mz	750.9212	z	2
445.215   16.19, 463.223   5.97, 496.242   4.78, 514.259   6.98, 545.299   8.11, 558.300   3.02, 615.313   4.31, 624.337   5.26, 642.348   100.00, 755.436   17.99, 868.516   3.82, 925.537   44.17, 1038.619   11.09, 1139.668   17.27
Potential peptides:
1) DFVTLGLLPPTAEK, very high, 99%
Explained intensity: 97%
Cleavages seen: 7 of 13
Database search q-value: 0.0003
Order not fixed by the main ion series: D1-V3, P10-K14
Annotated peaks: 642.348 is y6, 925.537 is y9, 755.436 is y7, 1139.668 is y11, 445.215 is b4-H2O, 1038.619 is y10, 545.299 is y5, 463.223 is b4, 624.337 is y6-H2O, 496.242 is internal PPTAE, 615.313 is b6-H2O, 868.516 is y8, 558.300 is b5-H2O

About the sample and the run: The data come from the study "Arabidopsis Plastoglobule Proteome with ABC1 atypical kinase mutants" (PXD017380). Sampled organism(s): Arabidopsis thaliana. The study asks how loss of ABC1 atypical kinases changes the protein composition of chloroplast plastoglobules and thylakoids in Arabidopsis. Wild type and null mutants abc1k1, abc1k3 and abc1k6 were grown on soil, and plastoglobule and thylakoid proteins were separated on two gels (biological replicates). Each lane was cut into gel slices and analysed by label-free LC-MS/MS. Experimental condition: strain: Col-0; time: 2.5 weeks growth; medium: soil, 16 hour photoperiod. The sample was digested using trypsin. Recorded on Q Exactive.